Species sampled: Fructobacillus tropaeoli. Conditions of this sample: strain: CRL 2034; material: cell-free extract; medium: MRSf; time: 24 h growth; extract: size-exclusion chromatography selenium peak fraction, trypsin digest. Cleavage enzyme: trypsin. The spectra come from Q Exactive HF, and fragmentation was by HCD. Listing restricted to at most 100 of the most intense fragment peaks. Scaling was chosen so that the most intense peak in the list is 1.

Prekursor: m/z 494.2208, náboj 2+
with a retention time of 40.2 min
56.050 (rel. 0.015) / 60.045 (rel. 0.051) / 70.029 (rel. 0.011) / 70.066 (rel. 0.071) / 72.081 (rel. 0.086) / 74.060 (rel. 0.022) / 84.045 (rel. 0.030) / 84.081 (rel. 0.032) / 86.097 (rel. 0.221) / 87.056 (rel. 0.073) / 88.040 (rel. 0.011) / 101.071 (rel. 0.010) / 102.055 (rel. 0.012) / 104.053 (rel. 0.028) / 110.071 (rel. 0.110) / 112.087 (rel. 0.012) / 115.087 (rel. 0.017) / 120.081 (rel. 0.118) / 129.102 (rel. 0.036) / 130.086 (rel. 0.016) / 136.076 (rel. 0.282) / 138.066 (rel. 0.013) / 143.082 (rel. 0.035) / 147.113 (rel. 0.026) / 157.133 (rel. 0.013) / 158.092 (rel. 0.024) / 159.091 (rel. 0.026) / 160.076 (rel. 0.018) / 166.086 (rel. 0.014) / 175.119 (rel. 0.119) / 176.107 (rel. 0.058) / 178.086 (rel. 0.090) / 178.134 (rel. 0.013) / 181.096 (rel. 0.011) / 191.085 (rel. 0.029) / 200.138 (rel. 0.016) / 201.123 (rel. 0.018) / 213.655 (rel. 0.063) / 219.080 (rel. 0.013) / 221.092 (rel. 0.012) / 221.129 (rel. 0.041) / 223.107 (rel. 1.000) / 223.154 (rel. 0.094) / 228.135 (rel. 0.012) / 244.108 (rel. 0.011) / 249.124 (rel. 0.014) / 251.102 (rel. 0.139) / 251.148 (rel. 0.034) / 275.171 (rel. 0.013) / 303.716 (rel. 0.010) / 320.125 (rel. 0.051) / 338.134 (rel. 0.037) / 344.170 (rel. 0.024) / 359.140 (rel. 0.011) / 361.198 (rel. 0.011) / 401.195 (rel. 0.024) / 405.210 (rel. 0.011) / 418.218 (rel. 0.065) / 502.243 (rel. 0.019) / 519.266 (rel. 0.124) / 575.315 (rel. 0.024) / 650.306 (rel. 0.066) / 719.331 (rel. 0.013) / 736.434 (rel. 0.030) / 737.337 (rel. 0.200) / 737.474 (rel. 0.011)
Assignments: 223.107: a2, 136.076: immonium Y, 737.337: y6, 251.102: b2, 519.266: y4, 175.119: y1, 650.306: y5, 418.218: y3, 320.125: b3-H2O, 60.045: a1, 338.134: b3, 191.085: int SM-CO, 104.053: immonium M, 159.091: immonium W, 344.170: y2-NH3, 401.195: y3-NH3, 158.092: y1-NH3, 74.060: immonium T, 502.243: y4-NH3, 219.080: int SM, 719.331: y6-H2O, 112.087: immonium R-NH3, 244.108: int GW, 361.198: y2
Putative IDs:
  SYSMTGWR (99%)
PTMs: none | Theoretical neutral mass: 986.4280 Da | Cleavages seen: 6 of 7 | Residues the ladder does not order: S1-Y2